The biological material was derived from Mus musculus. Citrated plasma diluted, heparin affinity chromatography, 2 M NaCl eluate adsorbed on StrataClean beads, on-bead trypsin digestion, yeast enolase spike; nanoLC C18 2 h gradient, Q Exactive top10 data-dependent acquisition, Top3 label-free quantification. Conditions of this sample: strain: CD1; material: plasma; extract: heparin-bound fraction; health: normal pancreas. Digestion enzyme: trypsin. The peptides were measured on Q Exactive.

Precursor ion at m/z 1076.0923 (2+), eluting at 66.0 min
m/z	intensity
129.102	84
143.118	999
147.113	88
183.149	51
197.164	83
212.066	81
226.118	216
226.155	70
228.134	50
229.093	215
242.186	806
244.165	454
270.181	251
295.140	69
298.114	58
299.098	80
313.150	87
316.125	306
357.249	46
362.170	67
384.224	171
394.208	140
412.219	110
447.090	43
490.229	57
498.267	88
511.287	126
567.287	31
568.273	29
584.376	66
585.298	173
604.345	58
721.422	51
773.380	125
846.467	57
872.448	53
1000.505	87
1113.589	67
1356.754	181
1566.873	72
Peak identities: a1 at 143.118, a2 at 242.186, y2 at 244.165, int(NNS) at 316.125, b2 at 270.181, int(PQ) at 226.118, int(NN) at 229.093, y12 at 1356.754, b5 at 585.298, b3 at 384.224, int(PQSVV) at 511.287, int(NSPL) at 412.219, b4 at 498.267, y1 at 147.113, int(PQS) at 313.150, y1-H2O at 129.102, y2-H2O at 226.155, int(PQS-H2O) at 295.140, int(VFD) at 362.170, y5 at 584.376, int(NNS-H2O) at 298.114, int(FDVQ) at 490.229, y7 at 846.467, int(VQ) at 228.134, y3 at 357.249, b5-H2O at 567.287, b5-NH3 at 568.273
Best candidate: [+57.0215]-LVNNSPLPQSVVFDVQIPK, 70%; none of these, 30%
Precursor neutral mass: 2150.170 Da